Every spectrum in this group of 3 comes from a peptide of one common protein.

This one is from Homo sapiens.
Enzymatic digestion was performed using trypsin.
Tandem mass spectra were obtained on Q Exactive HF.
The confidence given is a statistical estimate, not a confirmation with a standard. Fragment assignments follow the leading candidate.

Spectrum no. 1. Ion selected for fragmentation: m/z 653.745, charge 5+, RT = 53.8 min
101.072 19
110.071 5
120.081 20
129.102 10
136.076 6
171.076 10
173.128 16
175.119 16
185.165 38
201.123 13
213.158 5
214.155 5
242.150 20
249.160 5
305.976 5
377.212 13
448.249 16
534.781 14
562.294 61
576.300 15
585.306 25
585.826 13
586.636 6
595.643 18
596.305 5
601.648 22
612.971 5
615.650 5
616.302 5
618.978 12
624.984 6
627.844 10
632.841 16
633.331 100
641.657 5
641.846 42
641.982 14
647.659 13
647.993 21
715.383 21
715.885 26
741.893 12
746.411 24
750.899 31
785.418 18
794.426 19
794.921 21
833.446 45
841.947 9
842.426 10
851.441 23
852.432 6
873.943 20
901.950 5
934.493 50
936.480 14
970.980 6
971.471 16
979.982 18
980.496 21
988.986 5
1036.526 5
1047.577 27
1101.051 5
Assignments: 101.07 -> immonium Q, 110.07 -> immonium H, 120.08 -> immonium F, 173.13 -> int SL-CO, 175.12 -> y1, 201.12 -> int SL, 214.16 -> int LQ-CO, 242.15 -> int LQ, 377.21 -> y3, 448.25 -> y4, 534.78 -> b9++, 562.29 -> y5, 576.30 -> b10-H2O++, 585.31 -> b10++, 601.65 -> b16+++, 616.30 -> y6-NH3, 632.84 -> b11-H2O++, 633.33 -> y6, 641.85 -> b11++, 715.38 -> b12++, 715.89 -> b12++ isotope, 741.89 -> b13-H2O++, 746.41 -> y7, 750.90 -> b13++, 785.42 -> b7-NH3, 794.43 -> b14++, 794.92 -> b14++ isotope, 833.45 -> y8, 842.43 -> b15-H2O++, 851.44 -> b15++, 873.94 -> y17-H2O++, 901.95 -> b16++, 934.49 -> y9, 936.48 -> b17-H2O++, 979.98 -> b18-H2O++, 988.99 -> b18++, 1036.53 -> b19-H2O++, 1047.58 -> y10, 1101.05 -> b20-NH3++
ID: RLDKFAAEHTIFASNTSSLQITSIANATTR - 0.99

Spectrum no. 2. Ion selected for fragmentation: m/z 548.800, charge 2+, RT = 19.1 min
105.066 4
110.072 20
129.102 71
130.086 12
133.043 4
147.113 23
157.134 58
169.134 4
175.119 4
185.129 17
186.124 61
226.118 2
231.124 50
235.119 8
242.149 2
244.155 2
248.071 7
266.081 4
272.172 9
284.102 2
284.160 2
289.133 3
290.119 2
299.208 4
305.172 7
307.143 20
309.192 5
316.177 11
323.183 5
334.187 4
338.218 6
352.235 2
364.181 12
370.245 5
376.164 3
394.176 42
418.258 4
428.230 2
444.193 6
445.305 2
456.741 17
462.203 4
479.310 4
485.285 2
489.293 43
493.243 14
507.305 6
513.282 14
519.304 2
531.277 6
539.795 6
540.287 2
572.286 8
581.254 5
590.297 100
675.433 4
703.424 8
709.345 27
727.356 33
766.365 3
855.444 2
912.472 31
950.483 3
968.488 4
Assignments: 110.07 -> immonium H, 129.10 -> y1-H2O, 130.09 -> y1-NH3, 133.04 -> immonium C(cam), 147.11 -> y1, 157.13 -> a2, 185.13 -> b2, 186.12 -> int GK, 235.12 -> int HP, 242.15 -> b3, 248.07 -> int SC(cam), 284.16 -> int PVS, 289.13 -> y2-H2O, 290.12 -> y2-NH3, 299.21 -> int LGK, 307.14 -> y2, 323.18 -> int GKH, 334.19 -> int HPV, 352.24 -> b4-H2O, 364.18 -> y6++, 370.25 -> b4, 376.16 -> y3-H2O, 394.18 -> y3, 428.23 -> y7++, 444.19 -> int PVSC(cam), 456.74 -> y8++, 479.31 -> a5, 489.29 -> b5-H2O, 493.24 -> y4, 507.31 -> b5, 513.28 -> y9++, 539.80 -> precursor-H2O++, 540.29 -> precursor-NH3++, 572.29 -> y5-H2O, 590.30 -> y5, 675.43 -> a7, 703.42 -> b7, 709.35 -> y6-H2O, 727.36 -> y6, 855.44 -> y7, 912.47 -> y8, 950.48 -> b9
ID: ALGKHPVSC(cam)K - 0.99

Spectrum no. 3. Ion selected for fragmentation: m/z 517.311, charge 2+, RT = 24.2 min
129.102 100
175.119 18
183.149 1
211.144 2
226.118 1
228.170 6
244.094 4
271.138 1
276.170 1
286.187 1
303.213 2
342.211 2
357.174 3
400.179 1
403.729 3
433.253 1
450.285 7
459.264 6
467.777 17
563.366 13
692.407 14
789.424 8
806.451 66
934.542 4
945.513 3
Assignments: 175.12 -> y1, 211.14 -> b2-NH3, 228.17 -> b2, 244.09 -> int NE, 276.17 -> int FK, 286.19 -> y2-NH3, 303.21 -> y2, 342.21 -> b3, 357.17 -> int NEL, 403.73 -> y6++, 433.25 -> y3-NH3, 450.29 -> y3, 459.26 -> y7-NH3++, 467.78 -> y7++, 563.37 -> y4, 692.41 -> y5, 789.42 -> y6-NH3, 806.45 -> y6, 934.54 -> y7
ID: VKNELFKR - 0.99

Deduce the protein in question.
Hydroxyacyl-coenzyme A dehydrogenase, mitochondrial (HADH, Q16836).

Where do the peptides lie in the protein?
VKNELFKR (126-133), RLDKFAAEHTIFASNTSSLQITSIANATTR (133-162), ALGKHPVSCK (203-212).

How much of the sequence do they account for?
Coverage by residue: 47 of 314 (15%).